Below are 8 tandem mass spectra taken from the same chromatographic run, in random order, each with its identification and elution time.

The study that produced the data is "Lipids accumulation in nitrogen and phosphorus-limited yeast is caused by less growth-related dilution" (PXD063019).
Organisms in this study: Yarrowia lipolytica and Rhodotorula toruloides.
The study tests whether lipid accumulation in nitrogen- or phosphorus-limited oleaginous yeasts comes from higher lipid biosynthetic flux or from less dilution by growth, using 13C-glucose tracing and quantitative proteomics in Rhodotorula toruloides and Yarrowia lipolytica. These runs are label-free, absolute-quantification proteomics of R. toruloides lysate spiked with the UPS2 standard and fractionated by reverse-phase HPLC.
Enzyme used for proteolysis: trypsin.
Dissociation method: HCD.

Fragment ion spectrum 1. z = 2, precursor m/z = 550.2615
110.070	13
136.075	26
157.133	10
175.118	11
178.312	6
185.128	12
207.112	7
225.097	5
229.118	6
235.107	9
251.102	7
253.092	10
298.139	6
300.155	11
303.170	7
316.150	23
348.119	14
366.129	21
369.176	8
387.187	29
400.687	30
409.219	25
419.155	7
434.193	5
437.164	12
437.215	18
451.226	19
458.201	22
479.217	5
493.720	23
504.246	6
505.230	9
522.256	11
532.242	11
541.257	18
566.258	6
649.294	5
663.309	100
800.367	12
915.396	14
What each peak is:
y1: 175.118
y3: 451.226
y4: 566.258
y5: 663.309
y6: 800.367
y6++: 400.687
y7: 915.396
y7++: 458.201
y8++: 493.720
b2: 185.128
b3: 300.155
b4: 437.215
b6: 649.294
a2: 157.133
a4: 409.219
precursor-H2O++: 541.257
DH-CO internal: 225.097
DH internal: 253.092
immonium H: 110.070
Candidate peptides: {"LADHPDFER": "99%"}
Recorded at 51.2 min

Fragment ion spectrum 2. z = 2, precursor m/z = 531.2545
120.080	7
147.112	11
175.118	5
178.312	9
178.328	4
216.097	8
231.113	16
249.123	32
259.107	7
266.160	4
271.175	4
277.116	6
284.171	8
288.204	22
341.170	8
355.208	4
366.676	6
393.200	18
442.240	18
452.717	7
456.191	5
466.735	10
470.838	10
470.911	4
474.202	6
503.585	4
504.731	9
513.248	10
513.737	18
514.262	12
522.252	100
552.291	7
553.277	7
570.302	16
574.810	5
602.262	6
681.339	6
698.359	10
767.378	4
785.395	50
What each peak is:
y1: 147.112
y2: 284.171
y3: 355.208
y4: 442.240
y5: 570.302
y6: 698.359
y7: 785.395
y7++: 393.200
y8++: 466.735
b2: 277.116
y2-H2O: 266.160
y5-H2O: 552.291
y5-NH3: 553.277
y6-NH3: 681.339
y6-NH3++: 341.170
y7-H2O: 767.378
b2-H2O: 259.107
b4-H2O: 474.202
b5-H2O: 602.262
a2: 249.123
precursor-H2O++: 522.252
SQ internal: 216.097
immonium F: 120.080
Candidate peptides: {"EFSQQSAHK": "99%"}
Recorded at 16.8 min

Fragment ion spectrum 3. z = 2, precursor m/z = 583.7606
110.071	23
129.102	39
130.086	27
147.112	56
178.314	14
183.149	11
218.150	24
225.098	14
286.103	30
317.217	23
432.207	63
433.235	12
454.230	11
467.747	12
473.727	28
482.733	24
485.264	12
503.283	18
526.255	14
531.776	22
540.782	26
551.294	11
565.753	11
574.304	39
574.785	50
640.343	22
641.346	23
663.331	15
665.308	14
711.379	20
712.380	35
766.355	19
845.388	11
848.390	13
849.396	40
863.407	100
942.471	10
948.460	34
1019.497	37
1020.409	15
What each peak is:
y1: 147.112
y5: 665.308
y6: 766.355
y7: 863.407
y7++: 432.207
y8++: 482.733
b9: 1020.409
y1-H2O: 129.102
y1-NH3: 130.086
y8-H2O++: 473.727
b3-H2O: 286.103
HS internal: 225.098
immonium H: 110.071
Candidate peptides: {"DSTPTHSYMK": "99%"}
Recorded at 32.4 min

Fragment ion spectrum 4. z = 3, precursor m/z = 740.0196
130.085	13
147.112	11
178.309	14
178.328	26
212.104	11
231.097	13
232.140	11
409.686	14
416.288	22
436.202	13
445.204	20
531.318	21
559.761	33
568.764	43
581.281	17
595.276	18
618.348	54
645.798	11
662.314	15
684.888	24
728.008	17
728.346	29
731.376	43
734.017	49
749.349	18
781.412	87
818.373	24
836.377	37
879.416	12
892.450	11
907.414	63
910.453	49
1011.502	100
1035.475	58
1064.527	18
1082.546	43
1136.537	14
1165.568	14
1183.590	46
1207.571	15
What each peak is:
y1: 147.112
y4: 416.288
y5: 531.318
y6: 618.348
y7: 781.412
y8: 910.453
y9: 1011.502
y10: 1082.546
y11: 1183.590
b6: 662.314
b7: 749.349
b8: 836.377
b9: 907.414
b10: 1035.475
b11++: 568.764
y1-NH3: 130.085
y8-H2O: 892.450
y10-H2O: 1064.527
y11-H2O: 1165.568
b8-H2O: 818.373
b8-H2O++: 409.686
b9-H2O++: 445.204
b11-H2O++: 559.761
b12-H2O++: 595.276
b13-H2O++: 645.798
a9: 879.416
precursor-H2O+++: 734.017
TE internal: 231.097
Candidate peptides: {"SRTETSSSAQTATEYSN[Deamidated]GLVK": "98%"}
Recorded at 33.3 min

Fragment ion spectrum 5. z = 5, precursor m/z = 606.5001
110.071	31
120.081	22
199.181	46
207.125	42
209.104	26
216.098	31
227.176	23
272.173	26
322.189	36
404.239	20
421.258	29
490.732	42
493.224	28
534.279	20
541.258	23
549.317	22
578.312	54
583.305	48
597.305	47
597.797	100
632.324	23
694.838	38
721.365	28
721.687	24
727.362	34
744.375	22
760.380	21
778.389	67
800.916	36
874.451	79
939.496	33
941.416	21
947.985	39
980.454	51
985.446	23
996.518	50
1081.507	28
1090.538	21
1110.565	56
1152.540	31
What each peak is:
y7: 980.454
y7++: 490.732
y8: 1081.507
y8++: 541.258
y9: 1152.540
y11++: 694.838
y12++: 744.375
y13++: 800.916
y13+++: 534.279
y14++: 874.451
y14+++: 583.305
y15++: 947.985
y15+++: 632.324
y19++: 1090.538
y19+++: 727.362
b2: 209.104
b3: 322.189
b4: 421.258
b5: 549.317
b7: 721.365
b8: 778.389
b8-H2O: 760.380
immonium H: 110.071
immonium F: 120.081
Candidate peptides: {"AHIVQN[Deamidated]GGAGGGNFFLVHVATPLEHC[Nethylmaleimide]EK": "95%"}
Recorded at 74.6 min

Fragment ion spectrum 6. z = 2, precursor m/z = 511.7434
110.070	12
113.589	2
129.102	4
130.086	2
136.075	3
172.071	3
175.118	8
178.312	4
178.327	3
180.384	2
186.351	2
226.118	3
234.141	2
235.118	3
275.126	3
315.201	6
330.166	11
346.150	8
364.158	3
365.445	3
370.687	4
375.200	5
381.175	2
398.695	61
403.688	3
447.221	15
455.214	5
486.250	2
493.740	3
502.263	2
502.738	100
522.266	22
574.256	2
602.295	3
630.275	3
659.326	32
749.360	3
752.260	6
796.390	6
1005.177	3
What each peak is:
y1: 175.118
y3: 375.200
y4: 522.266
y5: 659.326
y5++: 330.166
y6: 796.390
y6++: 398.695
y7++: 447.221
b3: 364.158
b3-H2O: 346.150
b5-H2O: 630.275
precursor-H2O++: 502.738
PH internal: 235.118
HH internal: 275.126
immonium H: 110.070
Candidate peptides: {"EPHHFAER": "99%"}
Recorded at 23.4 min

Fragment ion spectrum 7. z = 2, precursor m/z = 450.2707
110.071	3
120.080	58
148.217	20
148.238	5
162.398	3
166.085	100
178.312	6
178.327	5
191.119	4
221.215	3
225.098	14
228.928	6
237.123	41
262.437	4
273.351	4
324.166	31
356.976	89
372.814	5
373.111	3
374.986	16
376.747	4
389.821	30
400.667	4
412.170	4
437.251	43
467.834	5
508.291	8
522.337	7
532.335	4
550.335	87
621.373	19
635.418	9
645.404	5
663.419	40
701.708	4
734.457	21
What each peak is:
y1: 166.085
y2: 237.123
b2: 225.098
b3: 324.166
b4: 437.251
b5: 550.335
b6: 663.419
b7: 734.457
b6-H2O: 645.404
a5: 522.337
immonium H: 110.071
immonium F: 120.080
Candidate peptides: {"SHVILIAF": "99%"}
Recorded at 77.3 min

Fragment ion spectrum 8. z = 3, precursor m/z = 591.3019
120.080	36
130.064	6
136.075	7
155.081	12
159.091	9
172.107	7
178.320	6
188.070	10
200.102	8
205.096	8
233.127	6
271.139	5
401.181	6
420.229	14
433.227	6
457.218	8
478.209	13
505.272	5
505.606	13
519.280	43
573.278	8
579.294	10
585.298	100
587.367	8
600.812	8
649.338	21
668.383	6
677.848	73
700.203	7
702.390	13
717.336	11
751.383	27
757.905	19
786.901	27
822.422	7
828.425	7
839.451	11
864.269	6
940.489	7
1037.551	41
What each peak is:
y4: 587.367
y5: 702.390
y6: 839.451
y6++: 420.229
y8: 1037.551
y8++: 519.280
y9++: 600.812
y10++: 649.338
y11++: 677.848
y12++: 751.383
y13++: 786.901
y14++: 822.422
b2: 200.102
b3: 271.139
b4-NH3: 401.181
b5-H2O: 457.218
b7-H2O: 717.336
a2: 172.107
precursor-H2O+++: 585.298
GP internal: 155.081
FG internal: 205.096
immonium F: 120.080
immonium Y: 136.075
immonium W: 159.091
Candidate peptides: {"QAAFGPYPTHDLLWR": "99%"}
Recorded at 69.1 min